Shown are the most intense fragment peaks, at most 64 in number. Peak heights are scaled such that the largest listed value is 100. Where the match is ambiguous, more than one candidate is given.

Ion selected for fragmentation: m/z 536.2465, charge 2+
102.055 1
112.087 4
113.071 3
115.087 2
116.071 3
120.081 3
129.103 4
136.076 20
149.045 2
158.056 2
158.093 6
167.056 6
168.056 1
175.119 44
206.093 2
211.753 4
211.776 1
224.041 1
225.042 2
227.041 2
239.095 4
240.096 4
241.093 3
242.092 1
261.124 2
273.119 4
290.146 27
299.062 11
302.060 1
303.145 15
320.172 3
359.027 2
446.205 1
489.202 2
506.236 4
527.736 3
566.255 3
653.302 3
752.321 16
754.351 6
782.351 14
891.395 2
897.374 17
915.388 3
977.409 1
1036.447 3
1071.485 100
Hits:
- YRGEFEDR (high)
Mods: none
Calculated mass: 1070.4781 Da
Matched intensity: 80%
Order not fixed by the main ion series: Y1-R2, G3-E4
Fragment assignments: 175.119 [y1] | 290.146 [y2] | 566.255 [y4] | 752.321 [y6] | 320.172 [b2] | 506.236 [b4] | 653.302 [b5] | 782.351 [b6] | 897.374 [b7] | 158.093 [y1-NH3] | 273.119 [y2-NH3] | 891.395 [y7-NH3] | 446.205 [y7-NH3 2+] | 303.145 [b2-NH3] | 754.351 [a6] | 527.736 [p-NH3 2+] | 1071.485 [p] | 102.055 [immonium E] | 112.087 [immonium R-NH3] | 120.081 [immonium F] | 136.076 [immonium Y]

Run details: The material is from Bacillus subtilis subsp. subtilis str. 168. Sample details: strain: 168. Digest: trypsin. Instrument: Q Exactive.